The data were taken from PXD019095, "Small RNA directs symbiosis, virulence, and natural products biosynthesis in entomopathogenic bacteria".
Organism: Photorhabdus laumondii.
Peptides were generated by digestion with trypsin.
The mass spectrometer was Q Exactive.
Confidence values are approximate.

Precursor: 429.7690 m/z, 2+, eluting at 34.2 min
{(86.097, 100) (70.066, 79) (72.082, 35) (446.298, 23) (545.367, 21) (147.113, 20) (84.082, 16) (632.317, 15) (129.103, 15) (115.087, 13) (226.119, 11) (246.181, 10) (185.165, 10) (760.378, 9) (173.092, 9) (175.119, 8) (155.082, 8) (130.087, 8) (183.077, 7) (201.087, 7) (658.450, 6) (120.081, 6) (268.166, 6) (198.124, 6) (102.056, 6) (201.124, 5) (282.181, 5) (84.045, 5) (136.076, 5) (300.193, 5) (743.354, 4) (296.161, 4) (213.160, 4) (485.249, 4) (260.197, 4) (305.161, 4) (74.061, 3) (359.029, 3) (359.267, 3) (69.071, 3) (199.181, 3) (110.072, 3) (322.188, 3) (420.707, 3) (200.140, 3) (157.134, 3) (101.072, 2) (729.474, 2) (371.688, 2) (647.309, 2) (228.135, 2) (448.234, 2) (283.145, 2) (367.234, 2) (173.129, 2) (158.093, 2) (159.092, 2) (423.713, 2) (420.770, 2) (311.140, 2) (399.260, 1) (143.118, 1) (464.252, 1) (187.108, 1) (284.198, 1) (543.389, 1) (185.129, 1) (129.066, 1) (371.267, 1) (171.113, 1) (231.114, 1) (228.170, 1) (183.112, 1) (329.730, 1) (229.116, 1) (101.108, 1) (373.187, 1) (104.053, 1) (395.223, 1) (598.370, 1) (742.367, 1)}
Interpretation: EAIVSLVK
Match probability: 0.99
Alternatives: none
PTMs: none
Formula: C39H71N9O12
Monoisotopic mass: 857.5222 Da
Precursor mass error: +1.4 ppm
Bond coverage: 6 of 7
From protein: Holliday junction branch migration complex subunit RuvA (ruvA, Q7N548)
Location: 105-112
Organism: Photorhabdus laumondii
Neutral mass: 857.523 Da
Order taken from the database: E1-A2
Labelled peaks:
86.097,immonium L/I
72.082,immonium V
446.298,y4
545.367,y5
147.113,y1
84.082,immonium K-NH3
129.103,y1-H2O
246.181,y2
185.165,IV-CO internal
173.092,a2
130.087,y1-NH3
183.077,b2-H2O
201.087,b2
658.450,y6
102.056,a1
201.124,SL internal
282.181,IVS-H2O internal
84.045,immonium E-H2O
300.193,IVS internal
296.161,b3-H2O
213.160,IV internal
359.267,y3
157.134,AI-CO internal
173.129,SL-CO internal
399.260,VSLV internal
187.108,VS internal
284.198,AIV internal
185.129,AI internal
228.170,y2-H2O
183.112,SL-H2O internal
329.730,y6++
101.108,immonium K